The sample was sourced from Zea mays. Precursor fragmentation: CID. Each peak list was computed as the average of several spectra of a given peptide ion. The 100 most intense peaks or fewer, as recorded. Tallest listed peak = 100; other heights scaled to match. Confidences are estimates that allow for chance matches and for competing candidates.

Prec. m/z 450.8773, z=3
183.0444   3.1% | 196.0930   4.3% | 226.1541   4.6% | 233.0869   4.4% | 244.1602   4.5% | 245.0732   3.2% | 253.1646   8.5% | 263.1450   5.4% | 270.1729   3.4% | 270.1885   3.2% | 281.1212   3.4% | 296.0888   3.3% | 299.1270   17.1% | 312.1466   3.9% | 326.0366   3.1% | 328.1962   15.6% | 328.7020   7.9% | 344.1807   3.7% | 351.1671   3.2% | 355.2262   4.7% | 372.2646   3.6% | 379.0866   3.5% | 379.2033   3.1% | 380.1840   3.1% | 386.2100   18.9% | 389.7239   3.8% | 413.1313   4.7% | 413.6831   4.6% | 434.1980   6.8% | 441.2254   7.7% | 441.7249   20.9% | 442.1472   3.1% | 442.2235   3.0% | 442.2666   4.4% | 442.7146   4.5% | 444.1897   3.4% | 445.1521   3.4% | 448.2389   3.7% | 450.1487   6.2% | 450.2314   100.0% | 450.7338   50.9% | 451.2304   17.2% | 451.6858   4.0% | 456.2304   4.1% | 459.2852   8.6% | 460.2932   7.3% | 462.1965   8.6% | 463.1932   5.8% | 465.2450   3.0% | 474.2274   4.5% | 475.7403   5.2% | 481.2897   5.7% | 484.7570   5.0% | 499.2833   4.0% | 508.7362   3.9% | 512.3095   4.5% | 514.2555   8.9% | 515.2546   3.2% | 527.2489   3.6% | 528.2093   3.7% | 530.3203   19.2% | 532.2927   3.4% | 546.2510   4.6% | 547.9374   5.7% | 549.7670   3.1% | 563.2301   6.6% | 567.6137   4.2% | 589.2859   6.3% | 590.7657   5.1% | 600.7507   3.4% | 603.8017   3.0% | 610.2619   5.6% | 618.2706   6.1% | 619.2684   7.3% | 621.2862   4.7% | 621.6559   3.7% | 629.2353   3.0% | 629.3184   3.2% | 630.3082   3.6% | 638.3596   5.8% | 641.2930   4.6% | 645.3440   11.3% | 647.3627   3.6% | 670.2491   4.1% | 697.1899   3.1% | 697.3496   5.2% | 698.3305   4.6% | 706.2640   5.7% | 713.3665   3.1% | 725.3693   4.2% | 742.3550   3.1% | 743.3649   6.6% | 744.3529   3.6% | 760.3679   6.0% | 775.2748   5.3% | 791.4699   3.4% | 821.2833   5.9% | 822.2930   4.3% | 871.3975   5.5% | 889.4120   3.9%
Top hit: PSNYEDDASKPK
Confidence in the match: 99%
Modifications: none | Formula: C57H87N15O23 | Explained intensity: 23%
Assigned peaks:
y2 244.1602
y3 372.2646
y4 459.2852
y5 530.3203
y6 645.3440
y7 760.3679
y8 889.4120
b3 299.1270
b4 462.1965
b6 706.2640
b7 821.2833
y2-H2O 226.1541
y3-NH3 355.2262
y4-NH3 442.2666
y5-H2O 512.3095
y7-H2O 742.3550
y7-NH3 743.3649
y8-H2O 871.3975
y11-H2O++ 618.2706
b3-H2O 281.1212
b4-H2O 444.1897
b4-NH3 445.1521
a4 434.1980
b7 isotope 822.2930